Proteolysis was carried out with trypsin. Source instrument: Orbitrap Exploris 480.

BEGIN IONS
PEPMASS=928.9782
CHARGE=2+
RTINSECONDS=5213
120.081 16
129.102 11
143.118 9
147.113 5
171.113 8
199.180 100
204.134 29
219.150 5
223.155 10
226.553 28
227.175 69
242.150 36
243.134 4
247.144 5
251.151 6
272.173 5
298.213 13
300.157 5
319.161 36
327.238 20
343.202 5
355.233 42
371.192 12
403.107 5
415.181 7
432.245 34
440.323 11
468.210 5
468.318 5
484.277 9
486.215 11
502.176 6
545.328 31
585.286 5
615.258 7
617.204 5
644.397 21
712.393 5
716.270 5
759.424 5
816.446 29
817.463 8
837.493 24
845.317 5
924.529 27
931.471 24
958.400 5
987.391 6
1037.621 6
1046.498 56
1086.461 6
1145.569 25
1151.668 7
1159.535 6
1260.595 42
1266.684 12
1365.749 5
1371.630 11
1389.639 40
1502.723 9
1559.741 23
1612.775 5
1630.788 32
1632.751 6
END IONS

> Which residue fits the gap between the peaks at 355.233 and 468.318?
The observed gap, 113.085, agrees with the residue mass of leucine or isoleucine (L/I), 113.084.

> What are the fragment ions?
129.102 [y1-H2O], 143.118 [int(GL-CO)], 147.113 [y1], 171.113 [int(GL)], 199.180 [a2], 204.134 [y2], 227.175 [b2], 242.150 [int(IAG)], 243.134 [int(LE)], 298.213 [b3], 300.157 [int(GLE)], 319.161 [y3], 327.238 [a4], 355.233 [b4], 371.192 [int(AGLE)], 403.107 [int(DDGD)], 415.181 [int(GLED)], 432.245 [y4], 440.323 [a5], 468.318 [b5], 545.328 [y5], 644.397 [y6], 712.393 [b7], 759.424 [y7], 816.446 [y8], 931.471 [y9], 1046.498 [y10], 1145.569 [y11], 1260.595 [y12], 1371.630 [y13-H2O], 1389.639 [y13], 1502.723 [y14], 1559.741 [y15], 1612.775 [y16-H2O], 1630.788 [y16]

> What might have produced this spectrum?
  IIAGLEDVDDGDVLLDGK, secure, 99%

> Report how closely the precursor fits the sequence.
The error is +0.2 ppm relative to the theoretical m/z of 928.9780.